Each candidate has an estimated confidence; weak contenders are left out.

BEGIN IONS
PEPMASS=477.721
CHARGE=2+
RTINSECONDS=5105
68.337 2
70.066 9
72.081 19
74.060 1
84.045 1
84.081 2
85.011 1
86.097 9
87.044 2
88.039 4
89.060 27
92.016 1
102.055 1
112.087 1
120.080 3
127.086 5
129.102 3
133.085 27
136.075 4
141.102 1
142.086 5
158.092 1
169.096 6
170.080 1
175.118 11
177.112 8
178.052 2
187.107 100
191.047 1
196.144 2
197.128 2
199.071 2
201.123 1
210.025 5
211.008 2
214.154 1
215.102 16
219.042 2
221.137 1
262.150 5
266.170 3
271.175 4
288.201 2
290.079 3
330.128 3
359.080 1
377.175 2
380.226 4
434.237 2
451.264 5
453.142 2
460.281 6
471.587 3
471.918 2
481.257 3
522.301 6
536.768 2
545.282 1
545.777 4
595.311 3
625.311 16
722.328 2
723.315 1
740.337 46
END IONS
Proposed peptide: DVDCAYLR (confidence 0.99)
PTMs: none
Calculated mass: 953.4277 Da
Share of listed intensity explained: 61%
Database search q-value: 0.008
Assigned peaks: [(72.081, "immonium V"), (86.097, "immonium L/I"), (88.039, "a1"), (112.087, "immonium R-NH3"), (136.075, "immonium Y"), (158.092, "y1-NH3"), (175.118, "y1"), (187.107, "a2"), (191.047, "int. DC-CO"), (215.102, "b2"), (219.042, "int. DC"), (271.175, "y2-NH3"), (288.201, "y2"), (290.079, "int. DCA"), (330.128, "b3"), (434.237, "y3-NH3"), (451.264, "y3"), (453.142, "int. DCAY"), (522.301, "y4"), (625.311, "y5"), (722.328, "y6-H2O"), (723.315, "y6-NH3"), (740.337, "y6")]

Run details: Organisms in this study: Homo sapiens and Mus musculus. Digest: trypsin. Spectra from Q Exactive.